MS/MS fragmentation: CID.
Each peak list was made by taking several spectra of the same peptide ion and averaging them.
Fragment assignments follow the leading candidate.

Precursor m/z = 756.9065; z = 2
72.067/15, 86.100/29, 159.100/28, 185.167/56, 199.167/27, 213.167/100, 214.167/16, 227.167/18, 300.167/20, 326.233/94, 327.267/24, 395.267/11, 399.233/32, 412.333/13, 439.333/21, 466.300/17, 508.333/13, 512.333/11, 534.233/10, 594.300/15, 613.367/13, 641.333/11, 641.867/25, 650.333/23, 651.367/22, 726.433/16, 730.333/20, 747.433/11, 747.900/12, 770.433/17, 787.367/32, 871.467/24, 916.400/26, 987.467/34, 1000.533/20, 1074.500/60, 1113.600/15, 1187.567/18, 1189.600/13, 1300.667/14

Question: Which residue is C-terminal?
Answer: It is histidine (H).

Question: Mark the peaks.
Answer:
  185.167 a2
  213.167 b2
  214.167 b2 isotope
  326.233 b3
  439.333 b4
  508.333 b5-H2O
  534.233 y5
  594.300 y12++
  726.433 b7
  730.333 y7
  747.900 precursor-H2O++
  787.367 y8
  916.400 y9
  987.467 y10
  1074.500 y11
  1187.567 y12
  1300.667 b13

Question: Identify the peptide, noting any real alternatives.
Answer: VIIISAEGPVFSSGH
Confidence: confident

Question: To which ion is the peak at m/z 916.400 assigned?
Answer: The ion observed at m/z 916.400 is y9. It represents the last 9 residues (EGPVFSSGH), charge 1+.

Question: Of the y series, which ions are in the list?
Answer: y5, y7, y8, y9, y10, y11 and y12.

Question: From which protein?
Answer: Enoyl-CoA hydratase domain-containing protein 3, mitochondrial (Echdc3, Q3MIE0), residues 93 to 107.

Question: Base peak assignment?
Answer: m/z 213.167 = b2; the first 2 residues (VI), charge 1+.